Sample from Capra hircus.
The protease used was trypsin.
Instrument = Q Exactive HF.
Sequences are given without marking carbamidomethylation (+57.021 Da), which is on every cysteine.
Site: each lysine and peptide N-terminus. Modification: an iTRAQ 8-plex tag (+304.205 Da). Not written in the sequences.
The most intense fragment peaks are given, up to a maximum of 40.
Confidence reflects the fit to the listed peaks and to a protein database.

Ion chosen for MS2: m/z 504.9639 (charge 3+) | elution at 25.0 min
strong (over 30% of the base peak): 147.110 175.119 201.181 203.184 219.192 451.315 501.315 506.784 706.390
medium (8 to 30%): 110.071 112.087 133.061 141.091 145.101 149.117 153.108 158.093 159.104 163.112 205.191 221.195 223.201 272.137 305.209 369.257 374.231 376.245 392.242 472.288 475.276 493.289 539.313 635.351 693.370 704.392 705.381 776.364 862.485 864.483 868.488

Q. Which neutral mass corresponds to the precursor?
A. 1511.870 Da, i.e. (m/z − 1.00728) × 3.

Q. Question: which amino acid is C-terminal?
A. Arginine (R)

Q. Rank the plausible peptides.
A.
1. KCDVLNR	85%
2. anything else	15%

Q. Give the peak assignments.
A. [(112.087, "imm. R-NH3"), (158.093, "y1-NH3"), (175.119, "y1"), (272.137, "y2-NH3"), (305.209, "intact tag"), (369.257, "b1^2"), (501.315, "y4"), (506.784, "b3^2"), (776.364, "y6")]

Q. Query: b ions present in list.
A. b1 and b3.

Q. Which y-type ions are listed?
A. y1, y4 and y6.

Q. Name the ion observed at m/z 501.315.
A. Peak at m/z 501.315, assigned y4: the last 4 residues (VLNR), charge 1+.

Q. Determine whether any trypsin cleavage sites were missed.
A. 1, C-terminal to K1.